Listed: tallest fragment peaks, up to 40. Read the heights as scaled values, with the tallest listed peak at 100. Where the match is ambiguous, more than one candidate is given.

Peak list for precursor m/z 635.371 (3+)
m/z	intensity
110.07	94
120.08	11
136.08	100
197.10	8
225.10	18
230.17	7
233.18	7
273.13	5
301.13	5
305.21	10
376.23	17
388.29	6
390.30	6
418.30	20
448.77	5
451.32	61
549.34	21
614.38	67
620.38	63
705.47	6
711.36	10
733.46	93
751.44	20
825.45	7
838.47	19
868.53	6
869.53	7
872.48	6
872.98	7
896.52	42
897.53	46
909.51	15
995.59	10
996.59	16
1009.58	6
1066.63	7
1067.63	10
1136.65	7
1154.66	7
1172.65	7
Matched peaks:
451.32,y1
614.38,y2
751.44,y3
376.23,y3²⁺
838.47,y4
909.51,y5
418.30,b1
549.34,b2
620.38,b3
733.46,b4
896.52,b5
995.59,b6
1066.63,b7
390.30,a1
705.47,a4
868.53,a5
197.10,internal SH-CO
225.10,internal SH
273.13,internal HY-CO
301.13,internal HY
110.07,H immonium
136.08,Y immonium
305.21,whole tag
897.53,b5 isotope
Top hit: [TMTpro]-LMALYVASHYK[TMTpro] - 99%
Species: Homo sapiens
Residues the ladder does not order: none

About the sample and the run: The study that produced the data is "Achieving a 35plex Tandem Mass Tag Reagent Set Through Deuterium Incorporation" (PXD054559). Sampled organism(s): Homo sapiens. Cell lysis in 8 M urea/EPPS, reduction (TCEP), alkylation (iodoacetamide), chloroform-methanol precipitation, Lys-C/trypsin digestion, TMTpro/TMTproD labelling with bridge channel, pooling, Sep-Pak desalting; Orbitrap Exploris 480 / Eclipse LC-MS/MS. Sample conditions: material: cells. Enzymatic digestion was performed using trypsin. Frag. method: HCD.